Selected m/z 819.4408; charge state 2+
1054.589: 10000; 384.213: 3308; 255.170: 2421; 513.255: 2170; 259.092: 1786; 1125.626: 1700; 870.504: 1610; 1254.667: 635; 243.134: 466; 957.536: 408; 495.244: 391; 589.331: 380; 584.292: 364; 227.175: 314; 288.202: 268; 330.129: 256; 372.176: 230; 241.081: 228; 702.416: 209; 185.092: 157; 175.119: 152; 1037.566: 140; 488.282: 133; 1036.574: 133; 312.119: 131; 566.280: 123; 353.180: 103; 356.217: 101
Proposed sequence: (fo)-LLEEAPSPALTAELR
Assignment confidence: fair, 80%
Lower-ranked matches: nothing close
Neutral mass: 1636.867 Da
Interpreted peaks: {"175.119": "y1", "288.202": "y2", "488.282": "y4", "589.331": "y5", "702.416": "y6", "870.504": "y8", "957.536": "y9", "1054.589": "y10", "1125.626": "y11", "1254.667": "y12", "255.170": "b2", "384.213": "b3", "513.255": "b4", "584.292": "b5", "1036.574": "y10-H2O", "1037.566": "y10-NH3", "495.244": "b4-H2O", "566.280": "b5-H2O", "227.175": "a2", "356.217": "a3", "185.092": "internal PS", "241.081": "internal EE-H2O", "243.134": "internal LE", "259.092": "internal EE", "312.119": "internal EEA-H2O", "330.129": "internal EEA", "353.180": "internal APSP", "372.176": "internal LEE"}

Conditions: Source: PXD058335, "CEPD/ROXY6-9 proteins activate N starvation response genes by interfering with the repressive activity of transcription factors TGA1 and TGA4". Sample species: Arabidopsis thaliana. The sample: strain: Col-0; material: root; treatment: biotin 150 µM, 1 h; extract: streptavidin pull-down of biotinylated proteins. Digestion: trypsin. MS instrument: Q Exactive HF. Processing: isotope clusters collapsed and converted to charge 1; other peaks left as measured.